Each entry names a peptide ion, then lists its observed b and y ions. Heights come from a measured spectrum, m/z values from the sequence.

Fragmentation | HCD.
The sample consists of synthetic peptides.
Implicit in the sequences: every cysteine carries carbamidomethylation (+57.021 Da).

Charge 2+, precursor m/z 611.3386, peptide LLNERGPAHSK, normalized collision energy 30
234.1448 727 <y2>, 371.2037 133 <y3>, 494.7698 999 <b9^2>,
498.2545 151 <y9^2>, 538.2858 929 <b10^2>, 851.4734 893 <b8>,
988.5323 651 <b9>, 995.5017 263 <y9>

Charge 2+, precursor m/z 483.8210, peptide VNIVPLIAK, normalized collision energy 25
147.1128 12 <y1>, 214.1186 736 <b2>, 218.1499 34 <y2>,
271.1891 18 <y5^2>, 320.7232 8 <y6^2>, 327.2027 301 <b3>,
331.2340 36 <y3>, 377.2653 11 <y7^2>, 426.2711 56 <b4>,
434.2867 43 <y8^2>, 444.3181 11 <y4>, 541.3708 999 <y5>,
636.4079 4 <b6>, 640.4392 637 <y6>, 749.4920 4 <b7>,
753.5233 709 <y7>, 820.5291 2 <b8>, 867.5662 247 <y8>

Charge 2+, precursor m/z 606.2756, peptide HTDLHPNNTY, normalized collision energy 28
182.0812 73 <y1>, 239.1139 170 <b2>, 283.1288 98 <y2>,
302.6455 12 <b5^2>, 354.1408 126 <b3>, 397.1718 41 <y3>,
408.1934 139 <b7^2>, 465.2148 502 <b8^2>, 467.2249 223 <b4>,
511.2147 32 <y4>, 515.7387 528 <b9^2>, 604.2838 946 <b5>,
608.2675 999 <y5>, 701.3365 19 <b6>, 745.3264 37 <y6>,
815.3795 98 <b7>, 858.4105 64 <y7>, 929.4224 61 <b8>,
973.4374 151 <y8>, 1030.4701 24 <b9>, 1074.4851 234 <y9>

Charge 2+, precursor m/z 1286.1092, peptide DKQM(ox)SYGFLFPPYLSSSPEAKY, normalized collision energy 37
244.1292 371 <b2>, 310.1761 519 <y2>, 372.1878 362 <b3>,
381.2133 392 <y3>, 510.2558 45 <y4>, 519.2231 190 <b4>,
606.2552 84 <b5>, 607.3086 865 <y5>, 694.3406 264 <y6>,
714.3369 413 <b12^2>, 769.3185 44 <b6>, 781.3727 193 <y7>,
826.3400 119 <b7>, 868.4047 426 <y8>, 973.4084 130 <b8>,
981.4888 162 <y9>, 1086.4924 106 <b9>, 1233.5609 86 <b10>,
1241.6049 277 <y11>, 1338.6576 999 <y12>, 1485.7261 71 <y13>

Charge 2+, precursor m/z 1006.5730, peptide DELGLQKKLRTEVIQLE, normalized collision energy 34
148.0604 316 <y1>, 245.0768 999 <b2>, 261.1445 206 <y2>,
358.1609 267 <b3>, 389.2031 33 <y3>, 415.1823 717 <b4>,
528.2664 99 <b5>, 706.3988 533 <b12^2>, 755.9330 375 <b13^2>,
812.4750 258 <b14^2>, 876.5043 245 <b15^2>, 884.5382 85 <y15^2>,
933.0464 61 <b16^2>, 987.5469 86 <y8>

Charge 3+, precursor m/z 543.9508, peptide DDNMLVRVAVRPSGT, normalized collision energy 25
120.0655 387 <y1>, 177.0870 73 <y2>, 231.0612 315 <b2>,
345.1041 246 <b3>, 361.1718 54 <y4>, 422.7027 117 <b7^2>,
471.7776 418 <y9^2>, 476.1446 96 <b4>, 507.7555 39 <b9^2>,
517.2729 55 <y5>, 521.3118 746 <y10^2>, 577.8538 940 <y11^2>,
589.2286 63 <b5>, 616.3413 243 <y6>, 643.3741 724 <y12^2>,
687.3784 249 <y7>, 700.3956 999 <y13^2>, 755.8934 107 <b14^2>,
757.9090 115 <y14^2>, 786.4468 60 <y8>